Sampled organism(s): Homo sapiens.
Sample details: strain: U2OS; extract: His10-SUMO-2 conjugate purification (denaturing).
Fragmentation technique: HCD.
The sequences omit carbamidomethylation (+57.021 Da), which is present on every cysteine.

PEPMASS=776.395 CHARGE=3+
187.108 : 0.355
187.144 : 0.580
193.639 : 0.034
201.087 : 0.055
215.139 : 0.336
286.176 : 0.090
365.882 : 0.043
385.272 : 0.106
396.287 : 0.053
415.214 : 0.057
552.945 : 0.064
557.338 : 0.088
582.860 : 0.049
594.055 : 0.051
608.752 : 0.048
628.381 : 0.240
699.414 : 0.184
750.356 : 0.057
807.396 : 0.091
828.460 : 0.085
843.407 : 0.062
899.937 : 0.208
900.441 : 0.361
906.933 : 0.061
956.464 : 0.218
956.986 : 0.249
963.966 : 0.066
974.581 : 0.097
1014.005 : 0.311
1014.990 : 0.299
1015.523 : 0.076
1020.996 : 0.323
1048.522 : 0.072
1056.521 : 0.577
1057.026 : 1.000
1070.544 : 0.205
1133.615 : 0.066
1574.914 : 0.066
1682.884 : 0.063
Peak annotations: 1057.026: y20^2 M+1 | 187.144: a2 | 1056.521: y20^2 | 900.441: y17^2 M+1 | 187.108: y2 | 215.139: b2 | 1020.996: y19^2 | 1014.005: b19^2 | 628.381: y6 | 956.464: y18^2 | 899.937: y17^2 | 1070.544: b20^2 | 699.414: y7 | 807.396: y15^2 | 286.176: b3 | 557.338: y5 | 828.460: y8 | 415.214: b4 | 201.087: internal AE
Peptide call: TLAEINANRADAEEEAATRIPA selected as M+1 - fairly high
Elemental formula: C96H160N30O37
Calculated mass: 2325.1561 Da
Intensity explained: 76%
Bond coverage: 11 of 21
Organism: Homo sapiens